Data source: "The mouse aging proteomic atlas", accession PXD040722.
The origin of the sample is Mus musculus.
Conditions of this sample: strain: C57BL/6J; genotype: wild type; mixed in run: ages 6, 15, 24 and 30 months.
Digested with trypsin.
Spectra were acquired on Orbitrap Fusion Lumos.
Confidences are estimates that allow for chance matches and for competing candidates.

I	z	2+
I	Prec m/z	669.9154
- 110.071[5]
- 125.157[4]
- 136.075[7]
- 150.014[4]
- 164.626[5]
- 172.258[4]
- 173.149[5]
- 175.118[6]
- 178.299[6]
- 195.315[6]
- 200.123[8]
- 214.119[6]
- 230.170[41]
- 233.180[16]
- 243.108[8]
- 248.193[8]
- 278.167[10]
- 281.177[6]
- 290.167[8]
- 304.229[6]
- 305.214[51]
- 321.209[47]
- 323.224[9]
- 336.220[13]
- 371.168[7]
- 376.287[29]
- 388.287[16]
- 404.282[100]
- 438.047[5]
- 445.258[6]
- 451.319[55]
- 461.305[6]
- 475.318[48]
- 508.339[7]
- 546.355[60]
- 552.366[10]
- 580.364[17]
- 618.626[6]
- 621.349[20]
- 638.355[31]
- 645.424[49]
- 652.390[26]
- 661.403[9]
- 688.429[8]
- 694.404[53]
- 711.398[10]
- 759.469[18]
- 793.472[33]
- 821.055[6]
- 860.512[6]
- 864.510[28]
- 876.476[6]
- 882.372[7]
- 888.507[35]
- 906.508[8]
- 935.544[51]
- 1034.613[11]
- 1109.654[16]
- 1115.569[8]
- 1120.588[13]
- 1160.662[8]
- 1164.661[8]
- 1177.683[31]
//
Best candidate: [TMTpro]-VAAVNEK[TMTpro] [near certain]
Elemental formula: C47[13C]14H105N11[15N]4O17 | Theoretical neutral mass: 1337.8164 Da | Backbone bonds with an ion: 6 of 6 | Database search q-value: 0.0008 | From protein: Titin (Ttn, A2ASS6) | Order not fixed by the main ion series: none
Assigned peaks: 214.119 [internal-VN], 305.214 [cleaved tag], 376.287 [a1], 404.282 [b1], 451.319 [y1], 475.318 [b2], 546.355 [b3], 580.364 [y2], 645.424 [b4], 661.403 [precursor-NH3++], 694.404 [y3], 759.469 [b5], 793.472 [y4], 860.512 [a6], 864.510 [y5], 888.507 [b6], 935.544 [y6]